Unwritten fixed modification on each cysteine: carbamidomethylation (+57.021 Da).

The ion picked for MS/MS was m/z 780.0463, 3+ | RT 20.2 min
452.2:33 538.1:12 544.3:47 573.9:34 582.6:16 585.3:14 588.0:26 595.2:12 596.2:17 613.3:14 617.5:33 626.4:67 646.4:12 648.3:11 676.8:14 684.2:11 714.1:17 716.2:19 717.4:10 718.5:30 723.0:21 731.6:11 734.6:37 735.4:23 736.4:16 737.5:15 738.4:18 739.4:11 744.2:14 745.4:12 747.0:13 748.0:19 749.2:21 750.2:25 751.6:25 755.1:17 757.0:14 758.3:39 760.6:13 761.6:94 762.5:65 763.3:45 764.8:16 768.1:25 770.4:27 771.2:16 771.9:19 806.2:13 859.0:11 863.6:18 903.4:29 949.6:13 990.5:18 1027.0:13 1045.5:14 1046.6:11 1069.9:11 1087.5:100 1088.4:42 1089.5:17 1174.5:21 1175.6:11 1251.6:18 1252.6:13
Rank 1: QAAARDPPAGASASPSPPLSSCSR (good)
Elemental formula: C95H156N32O35S
Bond coverage: 7 of 23
Observed mass: 2337.117 Da
What each peak is: 596.2 y(5), 903.4 y(8) +PPL, 452.2 y(8)++, 990.5 y(9) +S, 1087.5 y(10) +P, 544.3 y(10)++, 1174.5 y(11) +S, 1069.9 y(22)++, 613.3 b(6), 1251.6 b(14), 626.4 b(14)++, 718.5 b(16)++ +PS, 595.2 b(6)-H2O, 573.9 b(13)-H2O++, 617.5 b(14)-H2O++, 1088.4 y(10) iso1, 1175.6 y(11) iso1, 1252.6 b(14) iso1

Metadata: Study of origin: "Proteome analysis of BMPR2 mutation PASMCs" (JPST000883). Derived from Mus musculus. The sample: material: pulmonary artery smooth muscle cells; genotype: BMPR2 mutant, PERK conditional knockout; treatment: hypoxia. Cleavage enzyme: trypsin. Data were collected on Orbitrap Fusion ETD. Low-resolution MS/MS; allow 0.5 m/z on fragment masses.